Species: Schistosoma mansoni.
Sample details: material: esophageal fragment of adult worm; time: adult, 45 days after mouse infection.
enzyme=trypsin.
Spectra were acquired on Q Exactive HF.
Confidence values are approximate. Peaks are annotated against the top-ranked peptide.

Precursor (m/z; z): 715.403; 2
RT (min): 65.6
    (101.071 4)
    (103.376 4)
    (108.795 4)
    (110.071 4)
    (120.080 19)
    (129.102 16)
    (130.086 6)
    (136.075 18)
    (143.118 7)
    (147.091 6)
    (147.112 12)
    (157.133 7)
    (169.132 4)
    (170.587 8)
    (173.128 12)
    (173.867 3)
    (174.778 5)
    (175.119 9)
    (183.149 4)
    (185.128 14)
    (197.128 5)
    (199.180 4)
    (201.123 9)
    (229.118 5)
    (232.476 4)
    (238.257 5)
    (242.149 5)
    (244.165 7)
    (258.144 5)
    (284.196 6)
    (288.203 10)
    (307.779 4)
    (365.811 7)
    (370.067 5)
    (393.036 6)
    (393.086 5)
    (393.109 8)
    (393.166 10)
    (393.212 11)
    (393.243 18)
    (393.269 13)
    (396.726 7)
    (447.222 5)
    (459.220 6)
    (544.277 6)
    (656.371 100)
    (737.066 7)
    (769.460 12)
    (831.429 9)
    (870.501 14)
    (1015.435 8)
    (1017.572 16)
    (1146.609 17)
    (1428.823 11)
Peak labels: 175.119 (y1), 288.203 (y2), 656.371 (y6), 769.460 (y7), 870.501 (y8), 1017.572 (y9), 1146.609 (y10), 185.128 (b2), 284.196 (b3), 157.133 (a2), 173.128 (int(SL-CO)), 201.123 (int(SL)), 229.118 (int(VE)), 120.080 (immonium F)
Likeliest peptide: ALVEFTLPPSSLR
Conf.: very strong
Modified residues: none
Elemental formula: C66H108N16O19
Bonds covered: 8 of 12
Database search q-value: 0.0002
Source protein: Fragile X related 1, frx1 (G4VBN1)
Protein positions: 45-57
Neutral mass: 1428.791 Da
Stretches of unproven order: A1-L2, P8-S11